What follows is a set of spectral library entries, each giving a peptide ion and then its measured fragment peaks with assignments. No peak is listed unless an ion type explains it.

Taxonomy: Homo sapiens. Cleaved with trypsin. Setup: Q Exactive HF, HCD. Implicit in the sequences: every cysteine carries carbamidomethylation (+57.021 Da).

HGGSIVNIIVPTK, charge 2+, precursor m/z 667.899
mz=110.072 | rel=662 | assignment=imm. H
mz=129.103 | rel=696 | assignment=y1-H2O
mz=130.087 | rel=289 | assignment=y1-NH3
mz=147.114 | rel=488 | assignment=y1
mz=195.088 | rel=214 | assignment=b2
mz=345.215 | rel=1000 | assignment=y3
mz=444.285 | rel=164 | assignment=y4
mz=446.261 | rel=162 | assignment=b9++
mz=665.341 | rel=241 | assignment=b7
mz=778.422 | rel=332 | assignment=b8
mz=891.513 | rel=288 | assignment=b9
mz=990.564 | rel=285 | assignment=b10
Match confidence: 99%